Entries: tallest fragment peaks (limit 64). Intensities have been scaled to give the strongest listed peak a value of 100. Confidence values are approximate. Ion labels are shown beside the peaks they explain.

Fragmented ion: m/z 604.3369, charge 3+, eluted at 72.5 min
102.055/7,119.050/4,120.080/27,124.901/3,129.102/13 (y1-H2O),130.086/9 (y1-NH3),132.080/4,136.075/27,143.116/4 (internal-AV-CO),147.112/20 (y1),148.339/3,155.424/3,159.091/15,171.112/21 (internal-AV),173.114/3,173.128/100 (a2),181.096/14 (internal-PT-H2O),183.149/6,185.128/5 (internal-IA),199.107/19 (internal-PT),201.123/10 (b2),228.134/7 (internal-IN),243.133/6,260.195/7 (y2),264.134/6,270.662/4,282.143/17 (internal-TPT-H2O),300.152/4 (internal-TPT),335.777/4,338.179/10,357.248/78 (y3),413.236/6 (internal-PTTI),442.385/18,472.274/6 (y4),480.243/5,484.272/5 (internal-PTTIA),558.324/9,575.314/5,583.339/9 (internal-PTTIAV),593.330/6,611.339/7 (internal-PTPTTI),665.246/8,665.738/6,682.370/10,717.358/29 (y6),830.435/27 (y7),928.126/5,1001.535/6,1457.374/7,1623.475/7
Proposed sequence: SIPTPTTIAVINMDPLK - 45% / SIPTPTTLAVINMDPLK - 45%
Precursor neutral mass: 1809.989 Da

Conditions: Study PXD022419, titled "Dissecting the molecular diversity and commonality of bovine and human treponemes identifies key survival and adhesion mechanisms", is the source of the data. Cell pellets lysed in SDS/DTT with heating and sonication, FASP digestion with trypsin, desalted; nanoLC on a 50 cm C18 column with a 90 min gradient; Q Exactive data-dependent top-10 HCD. The sample: material: cell pellet. Digestion was done with trypsin. The instrument used was Q Exactive.